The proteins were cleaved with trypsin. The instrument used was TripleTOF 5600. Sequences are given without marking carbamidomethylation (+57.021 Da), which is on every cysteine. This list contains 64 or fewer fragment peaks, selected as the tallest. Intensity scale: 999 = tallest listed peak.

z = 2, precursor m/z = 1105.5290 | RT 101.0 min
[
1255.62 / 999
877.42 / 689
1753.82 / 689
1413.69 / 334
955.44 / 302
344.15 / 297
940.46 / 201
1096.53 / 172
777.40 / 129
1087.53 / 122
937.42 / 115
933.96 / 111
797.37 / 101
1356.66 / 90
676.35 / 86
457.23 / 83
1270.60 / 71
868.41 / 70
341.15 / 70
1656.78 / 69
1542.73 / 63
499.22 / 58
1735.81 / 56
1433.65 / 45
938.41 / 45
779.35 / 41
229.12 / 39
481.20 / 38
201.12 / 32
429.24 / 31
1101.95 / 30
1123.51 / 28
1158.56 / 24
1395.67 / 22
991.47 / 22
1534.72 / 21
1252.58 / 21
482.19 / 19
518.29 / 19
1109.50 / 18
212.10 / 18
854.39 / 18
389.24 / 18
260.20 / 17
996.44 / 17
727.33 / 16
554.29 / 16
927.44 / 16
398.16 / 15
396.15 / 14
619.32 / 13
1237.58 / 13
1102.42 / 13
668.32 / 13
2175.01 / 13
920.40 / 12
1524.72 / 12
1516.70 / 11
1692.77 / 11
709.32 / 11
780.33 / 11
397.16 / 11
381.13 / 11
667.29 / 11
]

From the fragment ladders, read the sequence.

The precursor at m/z 1105.5290 with charge 2+ has a neutral mass of 2209.043 Da.

y series, C-terminal end first, starting from the mass of water plus a proton (19.018):
y2 260.20: +241.18 = a mass that would fit K + L/I
y3 389.24: +129.04 = E
y4 518.29: +129.05 = E
y5 619.32: +101.03 = T
y6 676.35: +57.03 = G
y7 777.40: +101.05 = T
y8 940.46: +163.06 = Y
y9 1087.53: +147.07 = F
y10 1158.56: +71.03 = A
y11 1255.62: +97.06 = P
y12 1356.66: +101.04 = T
y13 1413.69: +57.03 = G
y14 1542.73: +129.04 = E
y15 1656.78: +114.05 = N
y16 1753.82: +97.04 = P
Beyond the last y ion, up to the whole peptide (MH+): 456.23 = residues left unassigned

The b-ion series, read from the N-terminus, with a start of 1.007 (one proton):
b2 229.12: +228.11 = a mass that would fit D + L/I, or E + V, or M + P
b3 344.15: +115.03 = D
b4 457.23: +113.08 = L/I
b5 554.29: +97.06 = P
b6 668.32: +114.03 = N
b7 797.37: +129.05 = E
b8 854.39: +57.02 = G
b9 955.44: +101.05 = T
b11 1123.51: +168.07 = a mass that would fit A + P
b13 1433.65: +310.14 = a mass that would fit F + Y
b? 1692.77: +259.12 = a mass that would fit K + M

From these steps alone: [228.11]DLPNEGTPAFYTGTEE[241.18]. Mass does not tell L from I, so L stands for either.

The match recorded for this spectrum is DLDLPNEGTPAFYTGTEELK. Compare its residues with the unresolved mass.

DL accounts for the 228.11 gap (calc. 228.111).
LK accounts for the 241.18 gap (calc. 241.179).
Whole peptide: calculated 2209.043 Da, measured 2209.043.

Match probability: 0.99
Peak labels: 201.12 [a(2)]; 212.10 [internal PN]; 229.12 [b(2)]; 260.20 [y(2)]; 341.15 [internal PNE]; 344.15 [b(3)]; 389.24 [y(3)]; 457.23 [b(4)]; 499.22 [internal PNEGT]; 518.29 [y(4)]; 554.29 [b(5)]; 619.32 [y(5)]; 668.32 [b(6)]; 676.35 [y(6)]; 777.40 [y(7)]; 779.35 [b(7)-H2O]; 780.33 [b(7)-NH3]; 797.37 [b(7)]; 854.39 [b(8)]; 868.41 [y(16)-H2O²⁺]; 877.42 [y(16)²⁺]; 927.44 [a(9)]; 933.96 [y(17)²⁺]; 937.42 [b(9)-H2O]; 938.41 [b(9)-NH3]; 940.46 [y(8)]; 955.44 [b(9)]; 991.47 [y(18)²⁺]; 1087.53 [y(9)]; 1096.53 [parent-H2O²⁺]; 1123.51 [b(11)]; 1158.56 [y(10)]; 1252.58 [b(12)-H2O]; 1255.62 [y(11)]; 1270.60 [b(12)]; 1356.66 [y(12)]; 1395.67 [y(13)-H2O]; 1413.69 [y(13)]; 1433.65 [b(13)]; 1516.70 [b(14)-H2O]; 1524.72 [y(14)-H2O]; 1534.72 [b(14)]; 1542.73 [y(14)]; 1656.78 [y(15)]; 1692.77 [b(16)]; 1735.81 [y(16)-H2O]; 1753.82 [y(16)]